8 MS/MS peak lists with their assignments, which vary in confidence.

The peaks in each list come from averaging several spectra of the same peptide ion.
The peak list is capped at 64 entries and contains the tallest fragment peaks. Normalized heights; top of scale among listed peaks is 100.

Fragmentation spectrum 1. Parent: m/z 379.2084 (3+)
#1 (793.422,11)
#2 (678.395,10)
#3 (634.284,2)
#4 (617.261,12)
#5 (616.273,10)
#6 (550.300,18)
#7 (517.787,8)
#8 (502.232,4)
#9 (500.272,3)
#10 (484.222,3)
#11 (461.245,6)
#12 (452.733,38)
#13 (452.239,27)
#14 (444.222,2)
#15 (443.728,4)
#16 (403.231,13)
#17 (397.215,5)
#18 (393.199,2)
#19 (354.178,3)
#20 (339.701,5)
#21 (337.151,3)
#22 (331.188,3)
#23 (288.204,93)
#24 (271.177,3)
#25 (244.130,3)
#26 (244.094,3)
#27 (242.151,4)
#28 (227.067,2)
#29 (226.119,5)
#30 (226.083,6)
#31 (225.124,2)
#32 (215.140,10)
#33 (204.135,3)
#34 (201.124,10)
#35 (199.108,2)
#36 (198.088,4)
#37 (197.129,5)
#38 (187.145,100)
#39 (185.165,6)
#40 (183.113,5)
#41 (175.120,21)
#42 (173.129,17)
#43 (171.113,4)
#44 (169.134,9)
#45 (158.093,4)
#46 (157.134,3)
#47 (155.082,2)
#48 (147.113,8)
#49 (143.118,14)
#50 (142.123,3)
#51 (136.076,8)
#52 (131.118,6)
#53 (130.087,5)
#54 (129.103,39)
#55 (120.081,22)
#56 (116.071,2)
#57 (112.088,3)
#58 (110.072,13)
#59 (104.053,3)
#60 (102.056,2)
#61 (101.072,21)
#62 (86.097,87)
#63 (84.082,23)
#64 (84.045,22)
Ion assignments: [(84.045, "immonium Q-NH3"), (84.082, "immonium K-NH3"), (86.097, "immonium L/I"), (101.072, "immonium Q"), (112.088, "immonium R-NH3"), (120.081, "immonium F"), (158.093, "y1-NH3"), (175.120, "y1"), (187.145, "a2"), (197.129, "b2-H2O"), (215.140, "b2"), (242.151, "int LQ"), (244.094, "int QD"), (244.130, "int DK"), (271.177, "y2-NH3"), (288.204, "y2"), (331.188, "y5-NH3^2"), (339.701, "y5^2"), (397.215, "y6^2"), (403.231, "y3"), (452.239, "y7-H2O^2"), (452.733, "y7-NH3^2"), (461.245, "y7^2"), (517.787, "y8^2"), (550.300, "y4"), (678.395, "y5"), (793.422, "y6")]
Rank 1: TLQDKFDLR
Posterior probability: 99%
Cleavages seen: 8 of 8

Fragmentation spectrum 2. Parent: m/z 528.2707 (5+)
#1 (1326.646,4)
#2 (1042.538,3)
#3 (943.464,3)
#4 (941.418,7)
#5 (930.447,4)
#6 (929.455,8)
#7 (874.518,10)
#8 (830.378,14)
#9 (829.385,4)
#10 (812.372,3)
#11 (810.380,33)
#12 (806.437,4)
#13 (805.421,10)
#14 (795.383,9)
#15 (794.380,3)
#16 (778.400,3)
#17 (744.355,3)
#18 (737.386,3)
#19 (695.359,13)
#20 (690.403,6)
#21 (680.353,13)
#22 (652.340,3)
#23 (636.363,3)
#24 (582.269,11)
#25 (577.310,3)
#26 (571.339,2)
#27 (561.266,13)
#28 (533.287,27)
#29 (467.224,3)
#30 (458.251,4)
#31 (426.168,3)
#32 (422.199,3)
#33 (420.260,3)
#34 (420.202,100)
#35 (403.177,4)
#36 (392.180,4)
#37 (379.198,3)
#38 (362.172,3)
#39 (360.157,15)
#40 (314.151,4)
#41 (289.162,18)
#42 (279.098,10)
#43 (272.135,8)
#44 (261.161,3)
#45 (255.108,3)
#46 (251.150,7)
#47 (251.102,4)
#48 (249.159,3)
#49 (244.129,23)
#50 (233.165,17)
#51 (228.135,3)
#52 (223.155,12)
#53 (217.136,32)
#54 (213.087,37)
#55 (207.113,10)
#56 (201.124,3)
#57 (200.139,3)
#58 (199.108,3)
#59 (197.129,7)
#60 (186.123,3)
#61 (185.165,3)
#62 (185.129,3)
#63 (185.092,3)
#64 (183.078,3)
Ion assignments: [(244.129, "b3"), (272.135, "y2-NH3"), (289.162, "y2"), (360.157, "int PDF"), (403.177, "y3-NH3"), (420.202, "y3"), (533.287, "y4"), (636.363, "int PKPVDV"), (680.353, "y5"), (795.383, "y6")]
Rank 1: TAAYPKPVDVNTHHTLPDFIMNR
Posterior probability: 90%
Cleavages seen: 6 of 22

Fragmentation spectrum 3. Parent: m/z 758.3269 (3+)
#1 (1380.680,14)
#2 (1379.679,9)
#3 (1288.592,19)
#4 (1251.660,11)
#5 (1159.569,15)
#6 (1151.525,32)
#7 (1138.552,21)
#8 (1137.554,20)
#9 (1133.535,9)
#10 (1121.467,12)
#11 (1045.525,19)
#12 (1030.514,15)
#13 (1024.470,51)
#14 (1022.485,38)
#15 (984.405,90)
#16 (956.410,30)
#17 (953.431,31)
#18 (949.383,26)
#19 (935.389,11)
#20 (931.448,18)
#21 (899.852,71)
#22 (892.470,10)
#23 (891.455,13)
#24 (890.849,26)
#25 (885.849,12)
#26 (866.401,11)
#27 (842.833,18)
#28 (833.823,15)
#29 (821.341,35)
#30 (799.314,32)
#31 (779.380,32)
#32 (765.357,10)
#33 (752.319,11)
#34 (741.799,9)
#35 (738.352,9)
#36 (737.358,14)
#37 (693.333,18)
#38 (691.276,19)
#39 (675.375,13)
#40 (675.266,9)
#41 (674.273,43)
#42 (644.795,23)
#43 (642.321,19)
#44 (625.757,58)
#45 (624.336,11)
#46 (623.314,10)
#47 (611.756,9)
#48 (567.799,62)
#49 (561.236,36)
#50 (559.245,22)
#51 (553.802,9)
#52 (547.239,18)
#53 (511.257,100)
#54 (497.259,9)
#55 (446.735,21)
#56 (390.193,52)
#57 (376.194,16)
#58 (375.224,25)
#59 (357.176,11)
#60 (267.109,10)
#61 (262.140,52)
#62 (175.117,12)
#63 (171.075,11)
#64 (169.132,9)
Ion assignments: [(262.140, "y2"), (375.224, "y3"), (559.245, "b5"), (561.236, "b9^2"), (625.757, "b10^2"), (674.273, "b6"), (675.266, "b6+i"), (691.276, "b11^2"), (741.799, "b12^2"), (752.319, "p-H2O^3"), (799.314, "b13^2"), (821.341, "b7"), (833.823, "b14-H2O^2"), (842.833, "b14^2"), (956.410, "a8"), (984.405, "b8"), (1121.467, "b9")]
Rank 1: TREGN(+0.98)DFYHEMTDSN(+0.98)VIDK
Posterior probability: 99%
Cleavages seen: 12 of 18

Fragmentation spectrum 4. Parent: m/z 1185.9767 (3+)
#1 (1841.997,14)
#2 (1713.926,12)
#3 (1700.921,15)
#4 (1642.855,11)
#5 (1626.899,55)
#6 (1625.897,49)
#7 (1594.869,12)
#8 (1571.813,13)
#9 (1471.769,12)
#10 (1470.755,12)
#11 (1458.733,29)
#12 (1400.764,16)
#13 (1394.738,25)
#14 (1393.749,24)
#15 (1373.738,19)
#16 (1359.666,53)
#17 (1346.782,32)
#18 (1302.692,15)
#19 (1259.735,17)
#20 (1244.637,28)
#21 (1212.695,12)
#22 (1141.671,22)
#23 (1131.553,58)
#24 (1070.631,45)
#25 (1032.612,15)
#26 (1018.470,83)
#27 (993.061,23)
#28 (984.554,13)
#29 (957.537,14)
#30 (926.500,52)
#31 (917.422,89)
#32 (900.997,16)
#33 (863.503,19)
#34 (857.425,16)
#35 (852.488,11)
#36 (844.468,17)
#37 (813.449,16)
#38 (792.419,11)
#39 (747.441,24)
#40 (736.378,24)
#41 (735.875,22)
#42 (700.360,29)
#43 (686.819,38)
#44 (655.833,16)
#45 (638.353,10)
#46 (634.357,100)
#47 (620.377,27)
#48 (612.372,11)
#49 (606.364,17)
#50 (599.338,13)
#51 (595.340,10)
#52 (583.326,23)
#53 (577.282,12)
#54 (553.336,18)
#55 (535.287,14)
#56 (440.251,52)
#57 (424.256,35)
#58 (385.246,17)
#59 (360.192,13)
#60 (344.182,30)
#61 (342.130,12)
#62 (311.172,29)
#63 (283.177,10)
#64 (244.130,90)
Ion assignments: [(342.130, "int PDE"), (385.246, "b4"), (577.282, "y5"), (595.340, "b6-NH3"), (612.372, "b6"), (900.997, "b17^2"), (917.422, "y8"), (926.500, "y17-NH3^2"), (957.537, "b18^2"), (993.061, "b19^2"), (1018.470, "y9"), (1131.553, "y10"), (1244.637, "y11"), (1346.782, "b13"), (1359.666, "y12"), (1458.733, "y13"), (1571.813, "y14"), (1642.855, "y15")]
Rank 1: TIVALNPAPARELPDELLALVDIITPNETEAEK
Posterior probability: 90%
Cleavages seen: 13 of 32

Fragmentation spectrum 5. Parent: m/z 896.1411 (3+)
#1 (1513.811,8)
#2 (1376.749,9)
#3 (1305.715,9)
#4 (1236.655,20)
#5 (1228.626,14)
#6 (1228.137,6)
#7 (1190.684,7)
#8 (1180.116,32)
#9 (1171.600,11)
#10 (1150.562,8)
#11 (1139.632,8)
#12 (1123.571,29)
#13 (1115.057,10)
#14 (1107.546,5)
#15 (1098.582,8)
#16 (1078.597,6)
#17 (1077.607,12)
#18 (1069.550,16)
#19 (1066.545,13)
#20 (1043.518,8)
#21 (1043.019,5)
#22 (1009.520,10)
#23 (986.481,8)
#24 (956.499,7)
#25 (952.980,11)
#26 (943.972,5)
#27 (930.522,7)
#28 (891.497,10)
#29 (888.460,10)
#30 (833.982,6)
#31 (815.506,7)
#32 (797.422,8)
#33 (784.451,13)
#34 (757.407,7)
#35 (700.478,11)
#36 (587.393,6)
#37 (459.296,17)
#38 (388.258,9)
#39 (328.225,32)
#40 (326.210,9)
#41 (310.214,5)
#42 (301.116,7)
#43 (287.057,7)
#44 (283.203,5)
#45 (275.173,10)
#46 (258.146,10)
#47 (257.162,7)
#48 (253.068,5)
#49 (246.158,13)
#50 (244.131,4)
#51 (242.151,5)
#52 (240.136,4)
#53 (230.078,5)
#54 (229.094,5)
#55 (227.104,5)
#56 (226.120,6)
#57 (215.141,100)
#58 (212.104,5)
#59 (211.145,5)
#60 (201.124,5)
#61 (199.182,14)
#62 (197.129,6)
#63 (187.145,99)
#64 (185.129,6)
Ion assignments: [(185.129, "int AI"), (187.145, "a2"), (197.129, "b2-H2O"), (215.141, "b2"), (229.094, "int NN"), (242.151, "int IQ"), (257.162, "y2-H2O"), (258.146, "y2-NH3"), (275.173, "y2"), (310.214, "b3-H2O"), (328.225, "b3"), (388.258, "y3"), (459.296, "y4"), (587.393, "y5"), (700.478, "y6"), (757.407, "y13^2"), (815.506, "y7"), (888.460, "y15^2"), (930.522, "y8"), (943.972, "y16-H2O^2"), (952.980, "y16^2"), (1009.520, "y17^2"), (1066.545, "y18^2"), (1077.607, "y9"), (1078.597, "y9+i"), (1115.057, "y19-NH3^2"), (1123.571, "y19^2"), (1171.600, "y20-NH3^2"), (1180.116, "y20^2"), (1190.684, "y10"), (1228.137, "y21-NH3^2"), (1228.626, "y21-NH3^2+i"), (1236.655, "y21^2"), (1305.715, "y11"), (1376.749, "y12"), (1513.811, "y13")]
Rank 1: TLILNNLEFDHADIFDDLKAIQK
Posterior probability: 99%
Cleavages seen: 19 of 22

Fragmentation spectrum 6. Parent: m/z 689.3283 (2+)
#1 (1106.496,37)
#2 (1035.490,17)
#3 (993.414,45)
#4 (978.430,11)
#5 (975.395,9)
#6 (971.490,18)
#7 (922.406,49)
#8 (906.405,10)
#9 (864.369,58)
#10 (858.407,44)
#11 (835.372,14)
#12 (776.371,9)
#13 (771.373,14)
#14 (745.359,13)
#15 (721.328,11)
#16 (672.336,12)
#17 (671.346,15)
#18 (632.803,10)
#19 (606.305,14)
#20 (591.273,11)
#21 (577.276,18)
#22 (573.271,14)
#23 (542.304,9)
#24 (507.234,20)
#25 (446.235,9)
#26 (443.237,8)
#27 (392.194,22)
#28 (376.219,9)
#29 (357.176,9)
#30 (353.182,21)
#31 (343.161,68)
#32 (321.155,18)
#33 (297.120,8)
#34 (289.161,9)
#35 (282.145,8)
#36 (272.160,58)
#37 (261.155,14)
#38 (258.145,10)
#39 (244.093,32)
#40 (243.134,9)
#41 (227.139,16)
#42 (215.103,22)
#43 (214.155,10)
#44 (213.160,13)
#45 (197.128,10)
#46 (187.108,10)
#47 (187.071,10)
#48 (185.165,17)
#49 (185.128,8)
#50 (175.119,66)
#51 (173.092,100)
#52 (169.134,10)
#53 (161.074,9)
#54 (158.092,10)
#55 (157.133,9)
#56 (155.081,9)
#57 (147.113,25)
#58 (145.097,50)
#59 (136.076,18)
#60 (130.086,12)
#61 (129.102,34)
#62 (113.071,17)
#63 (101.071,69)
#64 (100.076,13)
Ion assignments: [(145.097, "a2"), (155.081, "b2-H2O"), (158.092, "y1-NH3"), (173.092, "b2"), (175.119, "y1"), (272.160, "b3"), (591.273, "y5"), (864.369, "y8"), (975.395, "y9-H2O"), (993.414, "y9"), (1106.496, "y10")]
Rank 1: TAVLEGTDEESAR
Posterior probability: 99%
Cleavages seen: 6 of 12

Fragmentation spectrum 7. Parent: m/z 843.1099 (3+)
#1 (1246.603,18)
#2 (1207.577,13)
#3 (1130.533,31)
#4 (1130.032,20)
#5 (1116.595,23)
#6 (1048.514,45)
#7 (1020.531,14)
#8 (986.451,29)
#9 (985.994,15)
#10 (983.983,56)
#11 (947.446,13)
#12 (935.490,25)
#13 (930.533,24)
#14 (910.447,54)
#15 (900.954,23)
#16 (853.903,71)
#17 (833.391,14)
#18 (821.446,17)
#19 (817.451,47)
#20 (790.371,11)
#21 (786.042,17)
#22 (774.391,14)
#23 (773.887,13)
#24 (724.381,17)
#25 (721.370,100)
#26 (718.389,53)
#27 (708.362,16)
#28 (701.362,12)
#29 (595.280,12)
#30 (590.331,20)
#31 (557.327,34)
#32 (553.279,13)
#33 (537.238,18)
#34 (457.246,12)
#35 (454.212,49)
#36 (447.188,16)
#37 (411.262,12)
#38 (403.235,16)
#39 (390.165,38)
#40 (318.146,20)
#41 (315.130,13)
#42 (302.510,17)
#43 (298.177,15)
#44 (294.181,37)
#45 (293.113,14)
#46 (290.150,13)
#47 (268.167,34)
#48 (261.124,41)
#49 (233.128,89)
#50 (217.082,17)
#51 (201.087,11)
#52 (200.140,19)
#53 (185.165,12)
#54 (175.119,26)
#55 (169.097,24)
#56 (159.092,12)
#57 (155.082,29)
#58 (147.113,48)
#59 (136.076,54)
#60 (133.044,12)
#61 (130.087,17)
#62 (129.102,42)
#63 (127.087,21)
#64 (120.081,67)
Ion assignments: [(120.081, "immonium F"), (175.119, "y1"), (457.246, "y8-NH3^2"), (590.331, "y5"), (595.280, "b5"), (701.362, "y6-NH3"), (708.362, "b6"), (718.389, "y6"), (790.371, "b14-H2O^2"), (817.451, "y7"), (821.446, "b7"), (930.533, "y8"), (935.490, "b8"), (1116.595, "y10")]
Rank 1: TINEHLINIFSEGELVQNSTIR
Posterior probability: 90%
Cleavages seen: 10 of 21

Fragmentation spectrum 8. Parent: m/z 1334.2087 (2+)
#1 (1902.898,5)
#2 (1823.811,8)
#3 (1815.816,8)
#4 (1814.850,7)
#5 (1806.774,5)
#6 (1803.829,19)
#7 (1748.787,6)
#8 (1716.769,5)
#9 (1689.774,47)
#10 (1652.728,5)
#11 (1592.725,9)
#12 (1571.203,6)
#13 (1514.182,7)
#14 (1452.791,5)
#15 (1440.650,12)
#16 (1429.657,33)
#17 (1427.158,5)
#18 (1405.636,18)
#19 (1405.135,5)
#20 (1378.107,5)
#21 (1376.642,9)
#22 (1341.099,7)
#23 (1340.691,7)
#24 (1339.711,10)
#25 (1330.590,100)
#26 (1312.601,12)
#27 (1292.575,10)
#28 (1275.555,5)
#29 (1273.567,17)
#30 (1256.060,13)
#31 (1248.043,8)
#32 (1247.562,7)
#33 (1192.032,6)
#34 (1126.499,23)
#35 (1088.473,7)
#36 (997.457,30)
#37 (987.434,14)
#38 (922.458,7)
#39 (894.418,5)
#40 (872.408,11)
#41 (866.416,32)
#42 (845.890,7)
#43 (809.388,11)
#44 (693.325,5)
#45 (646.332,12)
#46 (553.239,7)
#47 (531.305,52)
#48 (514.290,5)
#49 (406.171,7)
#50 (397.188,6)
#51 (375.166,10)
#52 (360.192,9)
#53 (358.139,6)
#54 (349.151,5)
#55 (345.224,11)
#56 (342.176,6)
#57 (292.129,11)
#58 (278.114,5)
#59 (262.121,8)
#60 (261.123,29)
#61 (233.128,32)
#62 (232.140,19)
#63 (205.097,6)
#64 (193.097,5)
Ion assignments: [(1339.711, "y14"), (1452.791, "y15")]
Rank 1: TGVPAYAVDEVILGQVLTAGAGQNPAR
Posterior probability: 60%

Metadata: Origin (species): Escherichia coli. Dissociation method: HCD.